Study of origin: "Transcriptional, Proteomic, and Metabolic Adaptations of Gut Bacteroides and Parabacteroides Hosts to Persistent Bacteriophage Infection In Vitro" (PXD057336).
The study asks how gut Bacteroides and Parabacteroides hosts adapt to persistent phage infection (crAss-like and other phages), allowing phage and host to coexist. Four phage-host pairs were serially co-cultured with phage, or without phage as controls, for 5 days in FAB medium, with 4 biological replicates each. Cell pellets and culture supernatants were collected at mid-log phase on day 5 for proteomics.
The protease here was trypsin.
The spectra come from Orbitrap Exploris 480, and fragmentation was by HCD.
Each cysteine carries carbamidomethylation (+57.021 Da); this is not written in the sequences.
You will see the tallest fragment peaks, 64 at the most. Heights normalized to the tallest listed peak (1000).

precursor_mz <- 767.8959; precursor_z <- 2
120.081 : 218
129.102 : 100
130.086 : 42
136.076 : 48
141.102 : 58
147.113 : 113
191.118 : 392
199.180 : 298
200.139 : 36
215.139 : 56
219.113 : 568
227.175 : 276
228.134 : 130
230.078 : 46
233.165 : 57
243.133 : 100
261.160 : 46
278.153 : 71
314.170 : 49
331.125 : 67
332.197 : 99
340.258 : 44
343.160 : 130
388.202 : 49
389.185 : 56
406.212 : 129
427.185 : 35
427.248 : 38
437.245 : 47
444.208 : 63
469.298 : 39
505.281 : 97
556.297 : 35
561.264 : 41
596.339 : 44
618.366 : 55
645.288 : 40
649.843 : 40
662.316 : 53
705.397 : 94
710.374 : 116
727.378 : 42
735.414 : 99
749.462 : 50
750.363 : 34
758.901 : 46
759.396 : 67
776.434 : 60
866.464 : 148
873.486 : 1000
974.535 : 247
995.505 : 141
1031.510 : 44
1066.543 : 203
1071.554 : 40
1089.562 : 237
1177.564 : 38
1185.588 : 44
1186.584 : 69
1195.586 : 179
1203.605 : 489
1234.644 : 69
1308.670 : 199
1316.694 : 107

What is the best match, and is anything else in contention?
AFINDTPASLVQMK
Probability correct: 0.90
Alternative assignments: none close

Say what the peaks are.
immonium F	120.081
y1-H2O	129.102
y1-NH3	130.086
y1	147.113
a2	191.118
internal IN-CO	200.139
b2	219.113
internal IN	228.134
internal ND	230.078
internal FI-CO	233.165
internal FI	261.160
y2	278.153
internal NDT	331.125
b3	332.197
internal IND	343.160
y3-H2O	388.202
y3-NH3	389.185
y3	406.212
y8^2	437.245
internal INDT	444.208
y4	505.281
b5	561.264
internal PASLVQ	596.339
y5	618.366
b6-NH3	645.288
y12-H2O^2	649.843
b6	662.316
y6	705.397
precursor-H2O^2	758.901
precursor-H2O^2+i	759.396
y7	776.434
y8	873.486
y9	974.535
y10-H2O	1071.554
y10	1089.562
y11-H2O	1185.588
y11-NH3	1186.584
y11	1203.605
y12	1316.694
Probable second peptide in the scan: IIIEAEGVSYEIAK, 2+, precursor 767.92. Ions: b2 227.175, b3 340.258, y6 710.374, y8 866.464, y9 995.505, y10 1066.543, y11 1195.586, y12 1308.670